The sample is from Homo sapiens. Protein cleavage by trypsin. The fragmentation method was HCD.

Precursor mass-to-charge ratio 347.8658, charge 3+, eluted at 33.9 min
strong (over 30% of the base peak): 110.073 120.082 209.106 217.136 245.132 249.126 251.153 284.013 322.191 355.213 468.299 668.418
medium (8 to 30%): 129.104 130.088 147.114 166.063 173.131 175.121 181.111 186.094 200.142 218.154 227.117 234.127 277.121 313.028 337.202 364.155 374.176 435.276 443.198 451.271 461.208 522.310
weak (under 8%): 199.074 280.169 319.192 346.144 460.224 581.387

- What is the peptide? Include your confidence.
  PFQ[+0.9840]SIIHAK - 0.99

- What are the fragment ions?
  imm(F) = 120.082, int HA = 209.106, y3 = 355.213, a2 = 217.136, imm(H) = 110.073, int IH = 251.153, b2 = 245.132, int FQ[+0.9840]-CO = 249.126, y4 = 468.299, int IHA = 322.191, y6 = 668.418, b3 = 374.176, y2 = 218.154, y1-H2O = 129.104, b4-H2O = 443.198, b4 = 461.208, int HA-CO = 181.111, int FQ[+0.9840] = 277.121, y1 = 147.114, y3-H2O = 337.202, y4-NH3 = 451.271, int IIHA = 435.276, y1-NH3 = 130.088, y2-H2O = 200.142, int FQ[+0.9840]S = 364.155, int FQ[+0.9840]S-H2O = 346.144, y5 = 581.387

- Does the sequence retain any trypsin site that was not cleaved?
  Missed sites: 0.